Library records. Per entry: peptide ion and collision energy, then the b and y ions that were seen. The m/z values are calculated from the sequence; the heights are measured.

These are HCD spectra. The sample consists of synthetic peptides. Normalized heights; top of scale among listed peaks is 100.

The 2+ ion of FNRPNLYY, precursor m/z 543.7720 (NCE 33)
[
182.08 -> 57 (y1)
262.12 -> 3 (b2)
315.16 -> 9 (b5++)
345.14 -> 22 (y2)
371.70 -> 10 (b6++)
418.22 -> 20 (b3)
453.24 -> 3 (b7++)
629.32 -> 56 (b5)
742.40 -> 100 (b6)
825.43 -> 5 (y6)
905.46 -> 38 (b7)
939.47 -> 6 (y7)
]

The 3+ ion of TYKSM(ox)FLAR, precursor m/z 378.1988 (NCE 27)
[
175.12 -> 32 (y1)
180.12 -> 2 (y3++)
246.16 -> 63 (y2)
265.12 -> 5 (b2)
314.14 -> 3 (b5++)
359.24 -> 53 (y3)
370.69 -> 1 (y6++)
393.21 -> 3 (b3)
434.74 -> 100 (y7++)
444.22 -> 3 (b7++)
480.25 -> 4 (b4)
506.31 -> 48 (y4)
516.27 -> 73 (y8++)
627.28 -> 7 (b5)
653.34 -> 12 (y5)
740.38 -> 89 (y6)
774.35 -> 3 (b6)
868.47 -> 3 (y7)
]

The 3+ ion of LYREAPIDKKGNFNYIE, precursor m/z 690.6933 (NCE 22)
[
148.06 -> 23 (y1)
261.14 -> 30 (y2)
277.15 -> 4 (b2)
317.17 -> 2 (b5++)
365.70 -> 19 (b6++)
422.24 -> 5 (b7++)
424.21 -> 3 (y3)
479.75 -> 10 (b8++)
543.80 -> 2 (b9++)
556.79 -> 14 (y9++)
607.85 -> 5 (b10++)
614.30 -> 3 (y10++)
633.34 -> 10 (b5)
693.38 -> 5 (b12++)
754.89 -> 2 (y13++)
766.91 -> 10 (b13++)
823.94 -> 22 (b14++)
843.47 -> 5 (b7)
897.46 -> 7 (y15++)
905.47 -> 100 (b15++)
958.50 -> 12 (b8)
962.01 -> 27 (b16++)
]

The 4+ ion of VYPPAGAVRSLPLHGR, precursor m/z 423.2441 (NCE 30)
[
175.12 -> 4 (y1)
185.10 -> 3 (y3++)
232.14 -> 5 (y2)
263.14 -> 7 (b2)
290.17 -> 4 (y5++)
369.20 -> 8 (y3)
411.91 -> 3 (y12+++)
444.26 -> 52 (y13+++)
476.61 -> 40 (y14+++)
482.28 -> 2 (y4)
553.33 -> 2 (y10++)
579.34 -> 9 (y5)
581.84 -> 33 (y11++)
617.36 -> 56 (y12++)
665.89 -> 100 (y13++)
779.45 -> 2 (y7)
]

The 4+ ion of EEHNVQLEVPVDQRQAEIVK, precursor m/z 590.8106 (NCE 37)
[
147.11 -> 33 (y1)
246.18 -> 25 (y2)
305.14 -> 2 (b5++)
359.27 -> 7 (y3)
369.16 -> 8 (b6++)
396.15 -> 12 (b3)
425.71 -> 4 (b7++)
428.24 -> 12 (y11+++)
486.29 -> 29 (y8++)
488.31 -> 2 (y4)
490.23 -> 2 (b8++)
510.19 -> 24 (b4)
543.80 -> 8 (y9++)
559.34 -> 1 (y5)
593.33 -> 10 (y10++)
609.26 -> 33 (b5)
641.86 -> 100 (y11++)
691.39 -> 18 (y12++)
737.32 -> 32 (b6)
755.91 -> 7 (y13++)
812.46 -> 4 (y14++)
843.50 -> 2 (y7)
850.41 -> 14 (b7)
971.56 -> 7 (y8)
979.45 -> 14 (b8)
1086.59 -> 5 (y9)
1185.66 -> 2 (y10)
1282.71 -> 7 (y11)
]

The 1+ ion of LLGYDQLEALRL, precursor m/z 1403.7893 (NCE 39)
[
227.18 -> 26 (b2)
284.20 -> 21 (b3)
288.20 -> 17 (y2)
401.29 -> 6 (y3)
447.26 -> 4 (b4)
472.32 -> 35 (y4)
562.29 -> 13 (b5)
601.37 -> 10 (y5)
690.35 -> 14 (b6)
714.45 -> 7 (y6)
803.43 -> 5 (b7)
842.51 -> 63 (y7)
932.47 -> 2 (b8)
957.54 -> 3 (y8)
1003.51 -> 5 (b9)
1177.62 -> 5 (y10)
1272.69 -> 6 (b11)
1290.71 -> 100 (y11)
]

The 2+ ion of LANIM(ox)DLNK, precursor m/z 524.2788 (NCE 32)
[
147.11 -> 15 (y1)
185.13 -> 96 (b2)
261.16 -> 36 (y2)
299.17 -> 53 (b3)
374.24 -> 22 (y3)
375.20 -> 6 (y6++)
412.26 -> 4 (b4)
432.22 -> 7 (y7++)
467.74 -> 2 (y8++)
489.27 -> 32 (y4)
636.30 -> 81 (y5)
674.32 -> 7 (b6)
749.39 -> 44 (y6)
863.43 -> 100 (y7)
934.47 -> 58 (y8)
]

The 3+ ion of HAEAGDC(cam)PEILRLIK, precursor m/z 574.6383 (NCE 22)
[
147.11 -> 26 (y1)
209.10 -> 49 (b2)
260.20 -> 5 (y2)
291.12 -> 5 (b6++)
338.15 -> 7 (b3)
371.13 -> 5 (b7++)
373.28 -> 2 (y3)
378.28 -> 6 (y6++)
409.18 -> 5 (b4)
419.66 -> 2 (b8++)
466.20 -> 2 (b5)
484.18 -> 6 (b9++)
491.33 -> 38 (y8++)
529.38 -> 7 (y4)
540.72 -> 4 (b10++)
571.34 -> 100 (y9++)
581.23 -> 56 (b6)
642.47 -> 14 (y5)
657.37 -> 6 (y11++)
675.32 -> 13 (b12++)
692.88 -> 23 (y12++)
731.86 -> 36 (b13++)
741.26 -> 28 (b7)
757.41 -> 78 (y13++)
788.40 -> 58 (b14++)
792.92 -> 60 (y14++)
884.59 -> 4 (y7)
967.36 -> 7 (b9)
981.65 -> 13 (y8)
]

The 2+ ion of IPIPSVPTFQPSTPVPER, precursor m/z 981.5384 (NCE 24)
[
211.14 -> 38 (b2)
324.23 -> 29 (b3)
401.21 -> 8 (y3)
597.34 -> 8 (y5)
607.38 -> 42 (b6)
678.35 -> 21 (y12++)
819.93 -> 100 (y15++)
876.47 -> 12 (y16++)
882.47 -> 21 (y8)
925.00 -> 8 (y17++)
1010.53 -> 4 (y9)
1080.61 -> 4 (b10)
1355.70 -> 58 (y12)
1638.85 -> 25 (y15)
]

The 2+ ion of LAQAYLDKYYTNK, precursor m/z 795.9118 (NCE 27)
[
147.11 -> 21 (y1)
185.13 -> 27 (b2)
261.16 -> 45 (y2)
313.19 -> 76 (b3)
362.20 -> 38 (y3)
384.22 -> 46 (b4)
525.27 -> 28 (y4)
547.29 -> 31 (b5)
639.82 -> 19 (y10++)
660.37 -> 17 (b6)
688.33 -> 27 (y5)
703.85 -> 100 (y11++)
739.37 -> 66 (y12++)
775.40 -> 14 (b7)
816.43 -> 34 (y6)
931.45 -> 54 (y7)
1044.54 -> 67 (y8)
1066.56 -> 15 (b9)
1207.60 -> 85 (y9)
1229.62 -> 23 (b10)
1278.64 -> 66 (y10)
1406.70 -> 13 (y11)
]

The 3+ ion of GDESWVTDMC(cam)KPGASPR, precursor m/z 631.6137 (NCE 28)
[
173.06 -> 16 (b2)
292.66 -> 4 (y6++)
302.10 -> 8 (b3)
356.71 -> 4 (y7++)
359.20 -> 3 (y3)
389.13 -> 7 (b4)
436.72 -> 4 (y8++)
487.26 -> 3 (y5)
502.24 -> 15 (y9++)
559.76 -> 17 (y10++)
575.21 -> 5 (b5)
584.32 -> 41 (y6)
610.28 -> 81 (y11++)
659.82 -> 100 (y12++)
674.28 -> 2 (b6)
712.41 -> 6 (y7)
752.86 -> 49 (y13++)
796.37 -> 42 (y14++)
860.89 -> 10 (y15++)
872.44 -> 5 (y8)
1003.48 -> 2 (y9)
1118.51 -> 3 (y10)
1219.56 -> 4 (y11)
]